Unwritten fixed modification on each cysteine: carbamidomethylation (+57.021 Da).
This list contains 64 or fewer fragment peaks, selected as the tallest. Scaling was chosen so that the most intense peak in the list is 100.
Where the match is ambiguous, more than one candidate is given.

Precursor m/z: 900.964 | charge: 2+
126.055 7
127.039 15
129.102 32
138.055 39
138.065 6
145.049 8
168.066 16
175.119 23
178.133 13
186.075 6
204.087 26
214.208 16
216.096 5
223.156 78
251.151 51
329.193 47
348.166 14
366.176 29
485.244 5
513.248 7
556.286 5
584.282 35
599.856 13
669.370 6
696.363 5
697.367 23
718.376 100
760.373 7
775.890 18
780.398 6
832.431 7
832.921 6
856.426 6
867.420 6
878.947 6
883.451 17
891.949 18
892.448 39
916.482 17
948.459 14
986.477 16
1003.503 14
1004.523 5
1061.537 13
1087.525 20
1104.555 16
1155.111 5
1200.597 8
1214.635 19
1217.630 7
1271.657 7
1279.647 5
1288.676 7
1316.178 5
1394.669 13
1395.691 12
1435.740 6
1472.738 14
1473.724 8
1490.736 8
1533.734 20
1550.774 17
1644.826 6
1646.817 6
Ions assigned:
y14^2 718.38
a2 223.16
b2 251.15
y3 329.19
prec-17^2 892.45
b5 584.28
b3 366.18
b6 697.37
y1 175.12
y15-17 1533.73
y11-17 1087.53
prec-18^2 891.95
y15^2 775.89
y9 916.48
y15 1550.77
y10-17 986.48
y11 1104.56
y10 1003.50
b14 1472.74
b3-18 348.17
y12 1217.63
b4 513.25
y13 1288.68
y13-17 1271.66
y16^2 832.43
b7-18 780.40
y14 1435.74
a6 669.37
y16-17 1646.82
a5 556.29
Best candidate: HIDFALTSPYGGGRPGR
Estimated confidence: 99%
Other contenders: nothing close
Modifications: none | Formula: C80H121N25O23 | Calculated monoisotopic mass: 1799.9067 Da | Intensity explained: 64% | Bond coverage: 10 of 16 | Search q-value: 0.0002 | Source protein: Small ribosomal subunit protein uS4 (DPMN_034280, A0A9D4M7K8) | Location: 65-81 | Species: Dreissena polymorpha | Observed mass: 1799.913 Da

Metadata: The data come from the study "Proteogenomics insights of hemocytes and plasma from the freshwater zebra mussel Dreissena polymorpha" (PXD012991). Sample species: Dreissena polymorpha. The proteins underwent trypsin digestion. MS instrument: Q Exactive.